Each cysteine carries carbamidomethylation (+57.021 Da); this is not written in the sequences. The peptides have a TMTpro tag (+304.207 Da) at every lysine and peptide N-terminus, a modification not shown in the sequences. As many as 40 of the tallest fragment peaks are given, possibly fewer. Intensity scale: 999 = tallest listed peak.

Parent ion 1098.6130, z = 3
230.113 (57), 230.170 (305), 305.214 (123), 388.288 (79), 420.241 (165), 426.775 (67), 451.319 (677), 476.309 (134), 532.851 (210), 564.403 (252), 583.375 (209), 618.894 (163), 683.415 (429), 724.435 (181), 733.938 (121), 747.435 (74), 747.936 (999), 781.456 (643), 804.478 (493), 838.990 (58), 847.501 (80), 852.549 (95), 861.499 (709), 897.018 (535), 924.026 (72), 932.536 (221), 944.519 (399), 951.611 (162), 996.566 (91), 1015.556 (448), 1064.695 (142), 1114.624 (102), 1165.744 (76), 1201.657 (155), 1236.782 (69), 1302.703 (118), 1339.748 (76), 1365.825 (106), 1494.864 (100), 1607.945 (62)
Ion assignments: [(451.32, "y1"), (564.40, "y2"), (724.44, "y3"), (781.46, "y4"), (944.52, "y5"), (1015.56, "y6"), (1114.62, "y7"), (1201.66, "y8"), (1302.70, "y9"), (420.24, "b1"), (852.55, "b2"), (426.78, "b2++"), (951.61, "b3"), (476.31, "b3++"), (1064.70, "b4"), (532.85, "b4++"), (1165.74, "b5"), (583.38, "b5++"), (1236.78, "b6"), (618.89, "b6++"), (1365.83, "b7"), (683.42, "b7++"), (1494.86, "b8"), (747.94, "b8++"), (1607.95, "b9"), (804.48, "b9++"), (861.50, "b10++"), (897.02, "b11++"), (932.54, "b12++"), (996.57, "b13++"), (924.03, "b12-NH3++"), (230.11, "int. QT"), (305.21, "cleaved tag")]
Assignment: DKVLTAEELNAAQTSVAYGCIK (prob. 99%)
Mass error: +0.4 ppm
Explained intensity: 91%
Bond coverage: 21 of 21
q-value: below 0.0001
Species: Homo sapiens
Residues whose order the peaks leave open: none

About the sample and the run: Sample: Homo sapiens. Digestion was done with trypsin. Peptides were fragmented with HCD and the spectra were recorded on Orbitrap Exploris 480.